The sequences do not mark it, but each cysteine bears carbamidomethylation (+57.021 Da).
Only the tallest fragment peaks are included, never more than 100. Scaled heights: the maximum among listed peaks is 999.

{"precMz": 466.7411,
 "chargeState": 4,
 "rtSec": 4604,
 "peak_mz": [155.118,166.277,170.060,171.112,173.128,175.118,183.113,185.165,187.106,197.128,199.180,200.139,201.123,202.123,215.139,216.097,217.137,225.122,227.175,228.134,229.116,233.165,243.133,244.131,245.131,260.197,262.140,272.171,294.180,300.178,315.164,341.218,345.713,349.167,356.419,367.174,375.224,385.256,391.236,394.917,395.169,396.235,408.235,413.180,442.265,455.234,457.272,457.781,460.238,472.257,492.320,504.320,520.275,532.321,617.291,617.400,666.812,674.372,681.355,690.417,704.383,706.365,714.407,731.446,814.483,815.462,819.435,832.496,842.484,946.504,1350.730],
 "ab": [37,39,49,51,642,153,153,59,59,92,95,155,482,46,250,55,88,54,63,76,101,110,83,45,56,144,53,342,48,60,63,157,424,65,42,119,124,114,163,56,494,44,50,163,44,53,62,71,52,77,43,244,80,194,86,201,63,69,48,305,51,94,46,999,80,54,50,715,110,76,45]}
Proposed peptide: LDKM(ox)DEEKVEVFLPR
Confidence: 90%
Mods: oxidation on M4 | Calculated mass: 1862.9448 Da | Explained intensity: 17% | Measured neutral mass: 1862.935 Da | Residues the ladder does not order: L1-D2, K3-E10
Ion assignments: 175.12 (y1); 201.12 (a2); 229.12 (b2); 272.17 (y2); 385.26 (y3); 532.32 (y4); 617.29 (b10++); 666.81 (b11++); 842.48 (y7-NH3)

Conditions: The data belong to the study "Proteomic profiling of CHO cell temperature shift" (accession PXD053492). The sample material stems from Cricetulus griseus. The sample: strain: CHO-K1 (monoclonal antibody producing); material: cells; medium: SFM-II; treatment: temperature shift to 31 °C. Proteolysis: trypsin. Which instrument and fragmentation? Orbitrap Eclipse and HCD.